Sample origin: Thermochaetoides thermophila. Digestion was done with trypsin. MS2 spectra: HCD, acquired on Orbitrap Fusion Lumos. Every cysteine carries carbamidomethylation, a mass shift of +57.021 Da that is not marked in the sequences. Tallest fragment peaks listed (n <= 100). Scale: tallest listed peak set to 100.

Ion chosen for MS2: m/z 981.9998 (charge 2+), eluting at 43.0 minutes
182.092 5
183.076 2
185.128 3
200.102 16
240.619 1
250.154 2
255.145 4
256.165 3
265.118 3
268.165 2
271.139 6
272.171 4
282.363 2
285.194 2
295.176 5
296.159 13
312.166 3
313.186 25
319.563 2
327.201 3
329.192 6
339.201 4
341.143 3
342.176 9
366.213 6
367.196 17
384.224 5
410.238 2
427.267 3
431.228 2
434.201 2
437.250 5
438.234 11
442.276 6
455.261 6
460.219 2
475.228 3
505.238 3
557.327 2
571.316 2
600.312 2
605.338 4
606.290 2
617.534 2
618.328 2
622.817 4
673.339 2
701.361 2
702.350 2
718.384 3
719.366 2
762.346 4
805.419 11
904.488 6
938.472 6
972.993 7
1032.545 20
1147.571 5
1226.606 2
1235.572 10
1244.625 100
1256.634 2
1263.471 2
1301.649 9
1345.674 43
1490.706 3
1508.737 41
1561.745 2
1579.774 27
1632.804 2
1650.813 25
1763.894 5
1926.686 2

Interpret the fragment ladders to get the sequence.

The precursor ion (m/z 981.9998, charge 2+) has a neutral mass of 1961.985 Da.

y ladder, starting at 19.018 for water plus a proton, read from the C-terminus:
y2 272.171: +253.153 = a mass that would fit P + R
y3 329.192: +57.021 = G
y4 442.276: +113.084 = L/I
y5 571.316: +129.040 = E
y6 718.384: +147.068 = F
y7 805.419: +87.035 = S
y8 904.488: +99.069 = V
y9 1032.545: +128.057 = Q
y10 1147.571: +115.026 = D
y11 1244.625: +97.054 = P
y12 1345.674: +101.049 = T
y13 1508.737: +163.063 = Y
y14 1579.774: +71.037 = A
y15 1650.813: +71.039 = A
y16 1763.894: +113.081 = L/I
What is left from the last y ion to MH+: 199.10 = a mass that would fit A + Q

b fragments, read from the N-terminus, starting with one proton (1.007):
b2 200.102: +199.095 = a mass that would fit A + Q
b3 313.186: +113.084 = L/I
b4 384.224: +71.038 = A
b5 455.261: +71.037 = A
b6 618.328: +163.067 = Y
b7 719.366: +101.038 = T

Partial sequence: <gap 199.095>LAAYTPDQVSFELG<gap 253.153>. L stands for leucine or isoleucine, which have the same mass.

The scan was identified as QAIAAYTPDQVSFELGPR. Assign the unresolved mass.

199.095: QA, 199.096 by calculation
253.153: PR, 253.154 by calculation
Whole peptide: calculated 1961.985 Da, measured 1961.985.

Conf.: very high
Annotation: b2-H2O 182.092, b2-NH3 183.076, int(AI) 185.128, b2 200.102, y2-NH3 255.145, int(AIA) 256.165, int(YT) 265.118, int(LGP) 268.165, y2 272.171, a3 285.194, b3-H2O 295.176, b3-NH3 296.159, y3-NH3 312.166, b3 313.186, int(AIAA) 327.201, y3 329.192, int(PDQ) 341.143, b4-H2O 366.213, b4-NH3 367.196, b4 384.224, a5 427.267, b5-H2O 437.250, b5-NH3 438.234, y4 442.276, b5 455.261, y5 571.316, b6-H2O 600.312, b6 618.328, y11 2+ 622.817, y12 2+ 673.339, b7-H2O 701.361, b7-NH3 702.350, y6 718.384, b7 719.366, y7 805.419, y8 904.488, parent-H2O 2+ 972.993, y9 1032.545, y10 1147.571, y11-H2O 1226.606, y11 1244.625, y12 1345.674, y13 1508.737, y14 1579.774, y15-H2O 1632.804, y15 1650.813, y16 1763.894